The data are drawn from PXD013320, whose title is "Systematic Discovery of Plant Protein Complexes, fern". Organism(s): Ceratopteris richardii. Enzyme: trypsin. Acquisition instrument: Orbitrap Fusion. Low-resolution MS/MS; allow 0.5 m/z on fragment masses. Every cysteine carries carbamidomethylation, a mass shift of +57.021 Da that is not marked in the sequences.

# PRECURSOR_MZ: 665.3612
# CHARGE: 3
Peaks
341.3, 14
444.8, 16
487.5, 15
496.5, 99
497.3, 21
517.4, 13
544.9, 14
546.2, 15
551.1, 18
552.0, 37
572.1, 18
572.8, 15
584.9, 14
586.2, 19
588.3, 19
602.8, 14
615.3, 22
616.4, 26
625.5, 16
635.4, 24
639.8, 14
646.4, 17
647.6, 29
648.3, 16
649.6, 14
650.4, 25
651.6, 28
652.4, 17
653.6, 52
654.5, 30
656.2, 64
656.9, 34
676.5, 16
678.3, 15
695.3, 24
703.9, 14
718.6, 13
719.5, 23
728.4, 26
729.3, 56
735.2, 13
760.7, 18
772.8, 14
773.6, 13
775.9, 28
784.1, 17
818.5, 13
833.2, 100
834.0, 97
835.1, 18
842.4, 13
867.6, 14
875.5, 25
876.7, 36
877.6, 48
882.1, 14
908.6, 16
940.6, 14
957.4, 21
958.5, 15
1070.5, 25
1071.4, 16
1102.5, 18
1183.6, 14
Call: QLSVMHPINVFLSPHFK (almost certain, 99%)
Modified residues: none; Chemical formula: C94H144N24O22S; Calculated mass: 1993.0608 Da; Error: +0.5 ppm; Matched intensity: 17%; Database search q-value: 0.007; Source protein: Lipoxygenase (KP509_07G087700, A0A8T2UK21); Protein's organism: Ceratopteris richardii; Observed mass: 1993.062 Da; Order not shown by the fragments: Q1-L2, H6-I8, N9-V10, S13-K17
Fragment ions: 544.9 (y9^2+), 615.3 (y5), 678.3 (b6-H2O), 718.6 (y12^2+), 728.4 (y6), 784.1 (y13^2+), 833.2 (y14^2+), 875.5 (y7), 876.7 (y15^2+)